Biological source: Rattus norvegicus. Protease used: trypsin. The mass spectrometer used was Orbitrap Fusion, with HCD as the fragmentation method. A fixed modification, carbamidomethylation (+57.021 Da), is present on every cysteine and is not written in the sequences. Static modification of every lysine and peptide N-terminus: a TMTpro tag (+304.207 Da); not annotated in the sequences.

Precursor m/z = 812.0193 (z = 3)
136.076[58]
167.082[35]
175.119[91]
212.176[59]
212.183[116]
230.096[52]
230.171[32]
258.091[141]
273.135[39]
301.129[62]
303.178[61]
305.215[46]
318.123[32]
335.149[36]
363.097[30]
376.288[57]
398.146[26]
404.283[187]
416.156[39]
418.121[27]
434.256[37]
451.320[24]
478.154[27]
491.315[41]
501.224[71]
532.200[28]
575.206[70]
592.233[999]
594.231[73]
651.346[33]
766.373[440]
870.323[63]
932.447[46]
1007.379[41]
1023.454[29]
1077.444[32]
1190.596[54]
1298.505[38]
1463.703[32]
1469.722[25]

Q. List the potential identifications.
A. {"VSCDPCLGAYHYDPCCR": 0.99}

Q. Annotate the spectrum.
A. 136.076 Imm-Y, 175.119 y1, 230.096 internal PC-CO, 258.091 internal PC, 273.135 internal YH-CO, 301.129 internal YH, 305.215 intact tag, 318.123 y2-NH3, 335.149 y2, 363.097 internal SCD, 376.288 a1, 404.283 b1, 416.156 internal HYD, 418.121 internal PCC, 478.154 y3-NH3, 491.315 b2, 575.206 y4-NH3, 592.233 y4, 651.346 b3, 766.373 b4, 870.323 y6, 1007.379 y7, 1023.454 b6, 1298.505 y10

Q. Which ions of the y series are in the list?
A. y1, y2, y4, y6, y7 and y10.

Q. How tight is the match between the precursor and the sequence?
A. That is an error of +2.7 ppm, since the calculated m/z is 812.0171.